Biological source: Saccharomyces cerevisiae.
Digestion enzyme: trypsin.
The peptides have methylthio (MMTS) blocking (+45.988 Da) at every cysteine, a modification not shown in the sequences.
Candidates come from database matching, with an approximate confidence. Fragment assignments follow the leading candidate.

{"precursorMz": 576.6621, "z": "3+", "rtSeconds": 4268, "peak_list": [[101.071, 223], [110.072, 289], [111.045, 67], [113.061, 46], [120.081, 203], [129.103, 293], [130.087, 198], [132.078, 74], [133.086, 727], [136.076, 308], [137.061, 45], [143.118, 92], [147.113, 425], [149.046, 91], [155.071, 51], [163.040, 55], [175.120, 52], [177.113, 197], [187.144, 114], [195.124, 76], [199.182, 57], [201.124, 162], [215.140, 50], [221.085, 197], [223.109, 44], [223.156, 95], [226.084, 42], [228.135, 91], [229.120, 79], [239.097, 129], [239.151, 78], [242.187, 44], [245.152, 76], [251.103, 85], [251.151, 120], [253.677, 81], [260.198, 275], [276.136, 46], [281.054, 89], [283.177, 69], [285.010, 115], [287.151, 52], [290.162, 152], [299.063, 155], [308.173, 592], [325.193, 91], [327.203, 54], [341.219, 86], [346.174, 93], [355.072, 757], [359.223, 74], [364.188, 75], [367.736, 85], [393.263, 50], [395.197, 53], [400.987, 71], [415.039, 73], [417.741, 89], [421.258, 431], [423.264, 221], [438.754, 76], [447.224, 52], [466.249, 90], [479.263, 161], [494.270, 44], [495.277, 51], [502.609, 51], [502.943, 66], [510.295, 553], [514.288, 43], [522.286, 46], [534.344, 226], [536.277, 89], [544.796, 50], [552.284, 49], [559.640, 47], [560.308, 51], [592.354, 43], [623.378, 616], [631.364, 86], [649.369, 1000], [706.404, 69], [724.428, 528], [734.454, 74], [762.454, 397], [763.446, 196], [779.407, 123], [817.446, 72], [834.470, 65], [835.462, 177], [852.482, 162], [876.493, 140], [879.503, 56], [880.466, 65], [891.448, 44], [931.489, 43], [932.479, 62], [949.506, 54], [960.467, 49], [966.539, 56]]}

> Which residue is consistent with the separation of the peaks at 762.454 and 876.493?
Gap: 114.039 | Match: asparagine (N) | Residue mass: 114.043

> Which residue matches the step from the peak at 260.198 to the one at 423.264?
The distance between the peaks is 163.066, which fits the residue mass of tyrosine (Y), 163.063.

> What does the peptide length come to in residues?
Number of residues: 15.

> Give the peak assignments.
101.071 is imm. Q, 110.072 is imm. H, 129.103 is y_1-18, 130.087 is y_1-17, 136.076 is imm. Y, 143.118 is a_2, 147.113 is y_1, 187.144 is internal-TL-28, 201.124 is internal-LS, 215.140 is internal-TL, 223.109 is internal-SY-28, 223.156 is internal-IH-28, 228.135 is internal-LN, 229.120 is internal-ID, 242.187 is y_2-18, 251.103 is internal-SY, 251.151 is internal-IH, 260.198 is y_2, 290.162 is b_3-18, 308.173 is b_3, 325.193 is b_6(2+), 364.188 is internal-LSY, 393.263 is a_4, 417.741 is y_7-18(2+), 421.258 is b_4, 423.264 is y_3, 438.754 is b_8(2+), 479.263 is internal-HIID, 494.270 is b_9-17(2+), 510.295 is y_4, 534.344 is b_5, 544.796 is b_10-17(2+), 623.378 is y_5, 631.364 is b_6-18, 649.369 is b_6, 724.428 is y_6, 734.454 is a_7, 762.454 is b_7, 834.470 is y_7-18, 835.462 is y_7-17, 852.482 is y_7, 876.493 is b_8, 949.506 is y_8-17, 966.539 is y_8

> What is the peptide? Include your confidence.
#1 GIHIIDLNQTLSYLK [0.99]

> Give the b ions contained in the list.
b3, b4, b5, b6, b7 and b8.

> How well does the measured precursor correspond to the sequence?
By calculation the m/z is 576.6612, which means an error of +1.6 ppm.

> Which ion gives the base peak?
Identity of m/z 649.369: b_6 - the first 6 residues (GIHIID), charge 1+.

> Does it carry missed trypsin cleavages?
None.